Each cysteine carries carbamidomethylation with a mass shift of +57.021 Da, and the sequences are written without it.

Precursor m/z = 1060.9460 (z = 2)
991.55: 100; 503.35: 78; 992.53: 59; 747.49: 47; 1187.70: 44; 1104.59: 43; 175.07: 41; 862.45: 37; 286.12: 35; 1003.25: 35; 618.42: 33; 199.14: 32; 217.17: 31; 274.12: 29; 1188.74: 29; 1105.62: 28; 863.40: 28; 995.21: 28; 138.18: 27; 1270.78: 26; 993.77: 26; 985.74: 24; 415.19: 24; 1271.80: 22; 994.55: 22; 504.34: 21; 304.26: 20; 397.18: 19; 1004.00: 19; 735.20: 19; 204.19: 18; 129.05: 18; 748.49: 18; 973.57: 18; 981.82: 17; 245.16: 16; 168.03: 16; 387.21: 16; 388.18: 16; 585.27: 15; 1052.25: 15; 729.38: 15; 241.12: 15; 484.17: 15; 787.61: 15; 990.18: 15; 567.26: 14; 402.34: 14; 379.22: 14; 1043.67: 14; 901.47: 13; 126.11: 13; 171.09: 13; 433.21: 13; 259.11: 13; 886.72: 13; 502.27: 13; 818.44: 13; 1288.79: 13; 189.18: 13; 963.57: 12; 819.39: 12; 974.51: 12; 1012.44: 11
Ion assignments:
- 175.07: y1
- 189.18: a2
- 199.14: b2-H2O
- 217.17: b2
- 274.12: y2
- 286.12: b3-H2O
- 304.26: b3
- 402.34: y3
- 415.19: b4-H2O
- 433.21: b4
- 502.27: b5-H2O
- 503.35: y4
- 504.34: y4 iso1
- 618.42: y5
- 729.38: y6-H2O
- 735.20: b7
- 747.49: y6
- 748.49: y6 iso1
- 818.44: b8-H2O
- 862.45: y7
- 973.57: y8-H2O
- 974.51: y8-H2O iso1
- 991.55: y8
- 992.53: y8 iso1
- 1052.25: parent-H2O 2+
- 1104.59: y9
- 1105.62: y9 iso1
- 1187.70: y10-H3PO4
- 1188.74: y10-H3PO4 iso1
- 1288.79: y11-H3PO4
Interpretation: ESSESTNTT(+79.97)IEDEDTKVR
Certainty: 60%
Other contenders: ESSESTNT(+79.97)TIEDEDTKVR (15%); ESSEST(+79.97)NTTIEDEDTKVR (10%); ESSES(+79.97)TNTTIEDEDTKVR (10%)
From protein: Calcium/calmodulin-dependent protein kinase type II subunit alpha (CAMK2A, Q9UQM7)
Organism: Homo sapiens
Observed mass: 2119.877 Da

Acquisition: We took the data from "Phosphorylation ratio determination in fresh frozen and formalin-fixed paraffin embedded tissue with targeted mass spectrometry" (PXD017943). The biological material was derived from Homo sapiens. Experimental condition: material: fresh frozen brain tissue; clinical group: normal brain. Mass spectrometer used: Orbitrap Fusion Lumos. Fragment masses are of low resolution, good to about 0.5 m/z.